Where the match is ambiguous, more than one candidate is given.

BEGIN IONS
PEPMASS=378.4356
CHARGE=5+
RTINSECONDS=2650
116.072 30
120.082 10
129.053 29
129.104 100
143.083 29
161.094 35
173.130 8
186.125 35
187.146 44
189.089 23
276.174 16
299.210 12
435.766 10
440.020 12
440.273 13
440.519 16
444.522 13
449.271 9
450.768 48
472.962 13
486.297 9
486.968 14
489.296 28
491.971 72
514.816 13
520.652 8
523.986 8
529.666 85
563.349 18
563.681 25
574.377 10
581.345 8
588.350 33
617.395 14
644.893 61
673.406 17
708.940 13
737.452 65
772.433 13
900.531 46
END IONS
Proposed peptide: LSTIGKIFKPWKWRK
Est. probability: 0.99
Formula: C93H146N24O18
Matched intensity: 73%
Neutral mass: 1887.142 Da
Stretches of unproven order: L1-S2, P10-W11, W13-K15
Annotated peaks: 120.082 = imm F, 129.104 = y1-H2O, 161.094 = int ST-CO, 173.130 = a2, 186.125 = int GK, 189.089 = int ST, 276.174 = int FK, 299.210 = int IGK, 450.768 = y6 2+, 472.962 = y10 3+, 489.296 = y3, 491.971 = y11 3+, 514.816 = y7 2+, 529.666 = y12 3+, 563.349 = y13 3+, 563.681 = y13 3+ isotope, 588.350 = y8 2+, 617.395 = y4, 644.893 = y9 2+, 708.940 = y10 2+, 737.452 = y11 2+, 900.531 = y6

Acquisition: Species of origin: Homo sapiens. Enzyme: trypsin. Method used for fragmentation: HCD.